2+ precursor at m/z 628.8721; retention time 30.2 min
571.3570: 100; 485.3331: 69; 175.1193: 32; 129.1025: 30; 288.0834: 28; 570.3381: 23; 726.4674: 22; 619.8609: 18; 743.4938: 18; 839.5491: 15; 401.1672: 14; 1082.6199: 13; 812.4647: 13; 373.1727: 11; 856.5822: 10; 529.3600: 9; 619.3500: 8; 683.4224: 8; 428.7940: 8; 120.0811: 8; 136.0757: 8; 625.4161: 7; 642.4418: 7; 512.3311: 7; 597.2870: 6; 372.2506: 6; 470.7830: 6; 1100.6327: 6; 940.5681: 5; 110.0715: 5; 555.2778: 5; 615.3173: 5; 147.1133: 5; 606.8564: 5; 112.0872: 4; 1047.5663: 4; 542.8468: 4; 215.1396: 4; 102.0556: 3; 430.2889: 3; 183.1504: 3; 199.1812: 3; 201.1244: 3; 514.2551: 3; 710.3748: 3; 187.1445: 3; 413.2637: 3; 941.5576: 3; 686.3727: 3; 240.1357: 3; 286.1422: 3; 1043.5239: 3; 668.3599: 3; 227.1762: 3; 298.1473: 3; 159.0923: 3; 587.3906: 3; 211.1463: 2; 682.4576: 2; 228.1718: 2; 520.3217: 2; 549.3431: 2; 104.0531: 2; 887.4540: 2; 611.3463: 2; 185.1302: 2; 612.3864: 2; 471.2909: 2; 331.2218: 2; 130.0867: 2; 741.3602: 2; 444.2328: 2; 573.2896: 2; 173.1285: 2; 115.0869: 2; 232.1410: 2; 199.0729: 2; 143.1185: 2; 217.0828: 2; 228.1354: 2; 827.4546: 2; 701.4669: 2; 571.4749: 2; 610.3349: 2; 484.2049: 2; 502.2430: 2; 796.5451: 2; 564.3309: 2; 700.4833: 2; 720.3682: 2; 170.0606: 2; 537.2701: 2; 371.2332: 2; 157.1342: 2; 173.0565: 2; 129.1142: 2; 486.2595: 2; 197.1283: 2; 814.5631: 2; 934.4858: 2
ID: DGDILTIVVRR
How sure: 99%
Alternative assignments: none found
PTMs: none
Chemical formula: C54H97N17O17
Calculated mass: 1255.7248 Da
Precursor mass error: +3.8 ppm
Explained intensity: 64%
Bond coverage: 10 of 10
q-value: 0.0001
Protein match: GTP1/OBG family:ATP/GTP-binding site motif A (P-loop):TGS domain:Small GTP-binding protein domain (MMP1443, Q6LXA9)
Position in protein: 362-372
Protein's organism: Methanococcus maripaludis
Stretches of unproven order: none
Ion assignments:
ion	m/z
y1	175.12
y2	331.22
y3	430.29
y4	529.36
y5	642.44
y6	743.49
y6^2	372.25
y7	856.58
y7^2	428.79
y8^2	485.33
y9^2	542.85
y10^2	571.36
b2	173.06
b3	288.08
b4	401.17
b5	514.26
b8	827.45
b10	1082.62
y3-NH3	413.26
y4-NH3	512.33
y5-NH3	625.42
y6-NH3	726.47
y7-NH3	839.55
b6-H2O	597.29
b7-H2O	710.37
a4	373.17
a5	486.26
precursor-H2O^2	619.86
int. LT-CO	187.14
int. LT-H2O	197.13
int. IL-CO	199.18
int. LT	215.14
int. IL	227.18
int. GDI	286.14
imm(R-NH3)	112.09
imm(R)	129.11

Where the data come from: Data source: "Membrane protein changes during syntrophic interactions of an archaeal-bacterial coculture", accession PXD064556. Species listed for the study: Nitratidesulfovibrio vulgaris str. Hildenborough and Methanococcus maripaludis S2. The protease used was trypsin. Fragment spectra were generated by HCD and measured on Orbitrap Exploris 480.